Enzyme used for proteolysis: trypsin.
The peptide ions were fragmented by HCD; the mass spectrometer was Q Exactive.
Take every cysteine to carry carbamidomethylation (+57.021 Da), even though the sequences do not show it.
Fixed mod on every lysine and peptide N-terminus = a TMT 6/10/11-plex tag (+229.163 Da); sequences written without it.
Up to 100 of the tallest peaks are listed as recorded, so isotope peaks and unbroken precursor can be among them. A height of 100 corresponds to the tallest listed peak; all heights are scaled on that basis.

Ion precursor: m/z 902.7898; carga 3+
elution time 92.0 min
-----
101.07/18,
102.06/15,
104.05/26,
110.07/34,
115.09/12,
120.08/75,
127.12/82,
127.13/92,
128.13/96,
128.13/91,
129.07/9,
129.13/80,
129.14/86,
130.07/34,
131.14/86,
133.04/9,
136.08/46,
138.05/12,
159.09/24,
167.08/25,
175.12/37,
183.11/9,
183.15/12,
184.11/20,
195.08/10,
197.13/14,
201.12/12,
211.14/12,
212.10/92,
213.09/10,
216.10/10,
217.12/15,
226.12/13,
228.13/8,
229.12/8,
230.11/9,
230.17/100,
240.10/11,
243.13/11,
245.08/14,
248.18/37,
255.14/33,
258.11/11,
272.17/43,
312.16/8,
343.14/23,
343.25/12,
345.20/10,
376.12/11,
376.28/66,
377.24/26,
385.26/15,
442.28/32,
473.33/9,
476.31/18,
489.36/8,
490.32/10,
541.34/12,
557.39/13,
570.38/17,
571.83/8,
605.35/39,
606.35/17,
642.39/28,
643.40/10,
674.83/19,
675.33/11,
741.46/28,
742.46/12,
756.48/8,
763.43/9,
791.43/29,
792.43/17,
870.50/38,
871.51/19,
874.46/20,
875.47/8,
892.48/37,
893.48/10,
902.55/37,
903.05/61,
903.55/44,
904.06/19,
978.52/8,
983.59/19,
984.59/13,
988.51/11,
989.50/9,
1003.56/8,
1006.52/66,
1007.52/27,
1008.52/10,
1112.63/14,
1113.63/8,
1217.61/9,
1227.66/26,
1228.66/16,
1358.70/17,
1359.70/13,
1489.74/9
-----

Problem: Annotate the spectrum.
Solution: 175.12 is y1; 272.17 is y2; 385.26 is y3; 442.28 is y4; 541.34 is y5; 642.39 is y6; 741.46 is y7; 870.50 is y8; 983.59 is y9; 1112.63 is y10; 1227.66 is y11; 1358.70 is y12; 1489.74 is y13; 377.24 is b1; 476.31 is b2; 605.35 is b3; 791.43 is b4; 892.48 is b5; 1006.52 is b6; 1217.61 is b8; 255.14 is y2-NH3; 874.46 is b5-H2O; 988.51 is b6-H2O; 989.50 is b6-NH3; 763.43 is a4; 978.52 is a6; 183.11 is int(VT-H2O); 183.15 is int(LP-CO); 184.11 is int(NP-CO); 201.12 is int(VT); 211.14 is int(LP); 212.10 is int(NP); 216.10 is int(TN); 229.12 is int(VE); 243.13 is int(EI); 245.08 is int(DE); 343.14 is int(PNM); 376.12 is int(MDE); 102.06 is immonium E; 104.05 is immonium M; 120.08 is immonium F; 159.09 is immonium W; 230.17 is whole tag; 127.12 is reporter ion; 127.13 is reporter ion; 128.13 is reporter ion; 128.13 is reporter ion; 129.13 is reporter ion; 129.14 is reporter ion; 131.14 is reporter ion; 606.35 is b3+i; 643.40 is y6+i; 742.46 is y7+i; 792.43 is b4+i; 871.51 is y8+i; 875.47 is b5-H2O+i; 893.48 is b5+i; 984.59 is y9+i; 1007.52 is b6+i; 1008.52 is b6+2i; 1113.63 is y10+i; 1228.66 is y11+i; 1359.70 is y12+i

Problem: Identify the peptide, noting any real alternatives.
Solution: FVEWTNPNMMDEIEVTVGLPR
Assignment confidence: almost certain

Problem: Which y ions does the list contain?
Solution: y1, y2, y3, y4, y5, y6, y7, y8, y9, y10, y11, y12 and y13.

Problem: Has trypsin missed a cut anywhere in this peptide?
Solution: None.